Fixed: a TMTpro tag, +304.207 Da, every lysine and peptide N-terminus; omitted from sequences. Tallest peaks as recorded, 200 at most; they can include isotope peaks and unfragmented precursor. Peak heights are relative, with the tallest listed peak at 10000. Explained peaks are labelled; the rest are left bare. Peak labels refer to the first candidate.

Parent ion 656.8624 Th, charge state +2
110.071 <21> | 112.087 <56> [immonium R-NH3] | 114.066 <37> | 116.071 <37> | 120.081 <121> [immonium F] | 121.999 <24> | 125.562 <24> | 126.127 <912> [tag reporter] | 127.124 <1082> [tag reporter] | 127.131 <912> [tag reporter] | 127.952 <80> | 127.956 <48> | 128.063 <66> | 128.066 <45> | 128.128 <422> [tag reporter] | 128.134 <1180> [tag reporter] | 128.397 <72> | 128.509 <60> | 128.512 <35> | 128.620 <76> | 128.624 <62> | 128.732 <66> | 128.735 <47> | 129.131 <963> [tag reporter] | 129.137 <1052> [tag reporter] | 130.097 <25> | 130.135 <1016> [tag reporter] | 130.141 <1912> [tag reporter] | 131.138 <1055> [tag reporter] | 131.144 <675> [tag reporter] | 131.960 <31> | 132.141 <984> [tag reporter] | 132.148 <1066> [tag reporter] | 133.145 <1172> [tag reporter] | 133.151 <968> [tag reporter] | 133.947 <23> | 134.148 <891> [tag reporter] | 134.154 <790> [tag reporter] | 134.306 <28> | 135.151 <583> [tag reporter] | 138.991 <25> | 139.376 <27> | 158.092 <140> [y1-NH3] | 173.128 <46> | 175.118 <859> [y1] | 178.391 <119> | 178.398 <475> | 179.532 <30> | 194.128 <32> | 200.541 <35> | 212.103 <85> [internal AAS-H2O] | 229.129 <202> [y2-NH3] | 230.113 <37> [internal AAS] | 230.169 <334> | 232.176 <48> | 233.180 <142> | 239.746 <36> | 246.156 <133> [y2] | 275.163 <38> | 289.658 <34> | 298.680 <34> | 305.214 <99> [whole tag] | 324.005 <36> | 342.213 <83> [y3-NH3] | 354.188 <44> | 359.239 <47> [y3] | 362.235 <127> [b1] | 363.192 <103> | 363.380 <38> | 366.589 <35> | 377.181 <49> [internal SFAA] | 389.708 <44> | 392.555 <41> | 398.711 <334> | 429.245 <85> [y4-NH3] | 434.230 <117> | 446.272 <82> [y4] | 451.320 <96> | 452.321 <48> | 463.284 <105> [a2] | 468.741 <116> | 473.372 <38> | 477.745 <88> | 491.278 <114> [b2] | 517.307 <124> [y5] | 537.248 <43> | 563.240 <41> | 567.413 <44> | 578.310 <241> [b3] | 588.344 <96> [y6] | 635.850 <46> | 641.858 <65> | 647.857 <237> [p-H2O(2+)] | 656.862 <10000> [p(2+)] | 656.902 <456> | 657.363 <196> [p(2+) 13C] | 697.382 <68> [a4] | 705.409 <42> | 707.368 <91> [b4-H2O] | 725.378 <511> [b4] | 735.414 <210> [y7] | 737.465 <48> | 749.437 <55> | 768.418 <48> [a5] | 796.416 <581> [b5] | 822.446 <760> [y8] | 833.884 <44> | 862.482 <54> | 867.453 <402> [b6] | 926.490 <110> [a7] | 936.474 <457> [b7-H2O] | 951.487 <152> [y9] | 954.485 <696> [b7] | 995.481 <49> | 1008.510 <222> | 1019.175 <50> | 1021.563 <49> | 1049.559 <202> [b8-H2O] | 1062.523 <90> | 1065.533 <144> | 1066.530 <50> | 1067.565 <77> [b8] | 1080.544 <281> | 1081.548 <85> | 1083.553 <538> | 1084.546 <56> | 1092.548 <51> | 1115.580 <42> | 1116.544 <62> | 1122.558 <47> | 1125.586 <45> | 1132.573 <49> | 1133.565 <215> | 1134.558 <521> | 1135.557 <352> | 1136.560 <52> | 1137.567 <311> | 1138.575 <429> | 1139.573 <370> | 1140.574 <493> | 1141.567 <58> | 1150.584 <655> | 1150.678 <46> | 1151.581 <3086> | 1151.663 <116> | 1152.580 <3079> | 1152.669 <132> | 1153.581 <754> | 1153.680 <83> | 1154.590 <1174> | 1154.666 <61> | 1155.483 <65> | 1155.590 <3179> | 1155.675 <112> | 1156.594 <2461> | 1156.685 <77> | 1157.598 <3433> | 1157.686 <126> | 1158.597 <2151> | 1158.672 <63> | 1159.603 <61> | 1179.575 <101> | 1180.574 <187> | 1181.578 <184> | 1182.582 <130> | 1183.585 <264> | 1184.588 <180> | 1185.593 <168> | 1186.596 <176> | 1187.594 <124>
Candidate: GESFAASIAR [almost certain, 99%]
Modified residues: only the fixed ones
Molecular formula: C51[13C]7H94N14[15N]2O18
Calculated mass: 1311.7108 Da
Mass error: -0.4 ppm
Share of listed intensity explained: 53%
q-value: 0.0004
Protein match: Sterol 24-C-methyltransferase ERG6 (ERG6, P25087)
Protein's organism: Saccharomyces cerevisiae
Observed mass: 1311.710 Da
Residues whose order the peaks leave open: none

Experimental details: The sample derives from Saccharomyces cerevisiae. Sample details: strain: W303; material: cells; genotype: wild type; medium: YEPD (yeast extract, peptone, glucose); method: TMT isobaric labelling. The peptides come from proteins digested with trypsin. Fragmentation by HCD.